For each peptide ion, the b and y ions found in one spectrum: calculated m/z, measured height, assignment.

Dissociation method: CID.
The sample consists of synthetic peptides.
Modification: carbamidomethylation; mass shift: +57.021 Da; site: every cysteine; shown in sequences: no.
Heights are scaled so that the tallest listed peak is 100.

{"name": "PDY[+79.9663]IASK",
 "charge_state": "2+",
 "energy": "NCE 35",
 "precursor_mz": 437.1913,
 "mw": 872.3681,
 "peakList": [[147.11,30,"y1"],[213.09,23,"b2"],[234.14,26,"y2"],[305.18,19,"y3"],[331.15,2,"y5 2+"],[388.66,10,"y6 2+"],[418.27,19,"y4"],[456.12,28,"b3"],[569.20,33,"b4"],[640.24,50,"b5"],[661.30,72,"y5"],[727.27,28,"b6"],[776.32,100,"y6"]]}

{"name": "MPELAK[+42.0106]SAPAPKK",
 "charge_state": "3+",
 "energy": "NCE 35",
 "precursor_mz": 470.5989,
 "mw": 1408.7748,
 "peakList": [[270.68,8,"y5 2+"],[306.20,2,"y6 2+"],[356.69,11,"b6 2+"],[358.14,2,"b3"],[372.26,4,"y3"],[400.20,5,"b7 2+"],[434.77,1,"y8 2+"],[435.72,2,"b8 2+"],[443.30,2,"y4"],[526.83,3,"y10 2+"],[540.35,44,"y5"],[542.26,3,"b5"],[591.35,11,"y11 2+"],[611.39,3,"y6"],[639.87,100,"y12 2+"],[698.42,4,"y7"],[712.37,6,"b6"],[799.40,4,"b7"],[870.44,3,"b8"]]}

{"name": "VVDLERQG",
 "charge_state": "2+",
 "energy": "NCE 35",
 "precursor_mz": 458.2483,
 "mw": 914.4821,
 "peakList": [[199.14,29,"b2"],[204.10,3,"y2"],[314.17,11,"b3"],[356.70,1,"b6 2+"],[359.18,2,"y6 2+"],[360.20,10,"y3"],[408.71,3,"y7 2+"],[420.73,22,"b7 2+"],[427.26,11,"b4"],[489.24,18,"y4"],[556.30,6,"b5"],[602.33,12,"y5"],[712.40,7,"b6"],[717.35,100,"y6"],[816.42,2,"y7"]]}

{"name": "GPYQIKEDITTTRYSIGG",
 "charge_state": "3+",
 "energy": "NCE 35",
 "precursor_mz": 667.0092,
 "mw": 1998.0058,
 "peakList": [[246.14,3,"y3"],[427.72,2,"y8 2+"],[446.20,2,"b4"],[466.23,1,"b8 2+"],[478.25,4,"y9 2+"],[496.24,4,"y5"],[522.77,3,"b9 2+"],[559.29,7,"b5"],[573.30,8,"b10 2+"],[592.30,2,"y11 2+"],[623.82,8,"b11 2+"],[652.34,4,"y6"],[720.87,3,"y13 2+"],[752.39,20,"b13 2+"],[753.39,14,"y7"],[777.41,2,"y14 2+"],[833.93,15,"b14 2+"],[841.44,2,"y15 2+"],[854.44,11,"y8"],[877.44,46,"b15 2+"],[931.45,2,"b8"],[933.98,100,"b16 2+"],[955.48,8,"y9"],[962.49,3,"b17 2+"],[1044.54,4,"b9"],[1145.58,2,"b10"]]}

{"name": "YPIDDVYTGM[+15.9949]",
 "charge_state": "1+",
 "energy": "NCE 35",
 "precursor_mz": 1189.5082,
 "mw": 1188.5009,
 "peakList": [[374.21,3,"b3"],[487.19,14,"y4"],[489.23,17,"b4"],[586.25,36,"y5"],[604.26,28,"b5"],[701.28,5,"y6"],[703.33,100,"b6"],[816.31,7,"y7"],[866.39,63,"b7"],[929.39,3,"y8"],[967.44,31,"b8"],[1024.46,43,"b9"],[1026.44,10,"y9"]]}

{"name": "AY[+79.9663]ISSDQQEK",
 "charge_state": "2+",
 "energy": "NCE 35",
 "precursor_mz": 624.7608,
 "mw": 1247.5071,
 "peakList": [[276.16,3,"y2"],[315.07,79,"b2"],[404.21,4,"y3"],[428.16,56,"b3"],[515.19,22,"b4"],[532.27,9,"y4"],[589.24,3,"y9 2+"],[602.22,3,"b5"],[647.30,19,"y5"],[717.25,7,"b6"],[734.33,38,"y6"],[821.36,100,"y7"],[845.31,4,"b7"],[934.45,71,"y8"],[973.37,4,"b8"],[1102.41,7,"b9"]]}

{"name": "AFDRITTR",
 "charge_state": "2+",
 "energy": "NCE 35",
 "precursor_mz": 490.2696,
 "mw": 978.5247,
 "peakList": [[175.12,23,"y1"],[219.11,7,"b2"],[276.17,6,"y2"],[302.17,8,"b5 2+"],[323.70,100,"y5 2+"],[334.14,3,"b3"],[377.21,17,"y3"],[381.22,8,"y6 2+"],[403.21,6,"b7 2+"],[454.75,6,"y7 2+"],[603.32,4,"b5"],[704.37,8,"b6"],[761.43,9,"y6"],[805.42,14,"b7"],[908.49,2,"y7"]]}

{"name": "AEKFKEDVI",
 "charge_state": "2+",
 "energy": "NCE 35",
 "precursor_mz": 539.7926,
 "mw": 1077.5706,
 "peakList": [[201.09,12,"b2"],[231.17,5,"y2"],[329.18,5,"b3"],[367.20,1,"b6 2+"],[424.71,17,"b7 2+"],[439.75,49,"y7 2+"],[474.25,100,"b8 2+"],[476.25,14,"b4"],[504.27,8,"y8 2+"],[603.33,10,"y5"],[604.35,10,"b5"],[733.39,8,"b6"],[750.40,41,"y6"],[848.41,17,"b7"],[878.50,22,"y7"],[947.48,21,"b8"]]}

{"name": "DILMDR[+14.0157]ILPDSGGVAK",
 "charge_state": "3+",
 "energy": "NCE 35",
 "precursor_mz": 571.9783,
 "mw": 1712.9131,
 "peakList": [[229.12,6,"b2"],[342.20,4,"b3"],[365.69,47,"y8 2+"],[379.70,1,"b6 2+"],[422.23,15,"y9 2+"],[431.26,1,"y5"],[436.24,15,"b7 2+"],[473.24,2,"b4"],[478.77,23,"y10 2+"],[492.78,100,"b8 2+"],[518.29,2,"y6"],[541.31,3,"b9 2+"],[563.83,4,"y11 2+"],[621.35,4,"y12 2+"],[633.32,2,"y7"],[642.34,2,"b11 2+"],[686.87,19,"y13 2+"],[699.36,3,"b13 2+"],[730.37,95,"y8"],[743.41,59,"y14 2+"],[748.89,2,"b14 2+"],[758.39,4,"b6"],[784.41,2,"b15 2+"],[843.46,4,"y9"],[871.47,29,"b7"],[984.55,17,"b8"]]}

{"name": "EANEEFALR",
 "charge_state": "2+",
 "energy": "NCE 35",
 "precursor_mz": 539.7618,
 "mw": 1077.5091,
 "peakList": [[175.12,25,"y1"],[201.09,3,"b2"],[288.20,43,"y2"],[315.13,2,"b3"],[359.24,91,"y3"],[439.72,21,"y7 2+"],[444.17,5,"b4"],[475.24,2,"y8 2+"],[506.31,100,"y4"],[573.22,6,"b5"],[635.35,68,"y5"],[720.28,4,"b6"],[764.39,16,"y6"],[791.32,3,"b7"],[878.44,16,"y7"],[904.40,6,"b8"]]}

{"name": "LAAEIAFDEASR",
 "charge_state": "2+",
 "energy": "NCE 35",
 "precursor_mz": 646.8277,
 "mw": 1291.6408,
 "peakList": [[256.17,5,"b3"],[262.15,7,"y2"],[333.19,5,"y3"],[385.21,22,"b4"],[454.73,4,"y8 2+"],[462.23,9,"y4"],[498.29,28,"b5"],[519.25,2,"y9 2+"],[554.77,10,"y10 2+"],[569.33,30,"b6"],[577.26,31,"y5"],[590.29,6,"y11 2+"],[716.40,15,"b7"],[724.33,68,"y6"],[795.36,100,"y7"],[831.42,7,"b8"],[908.45,38,"y8"],[960.47,4,"b9"],[1031.50,8,"b10"],[1037.49,11,"y9"],[1108.53,14,"y10"],[1118.54,5,"b11"],[1179.56,1,"y11"]]}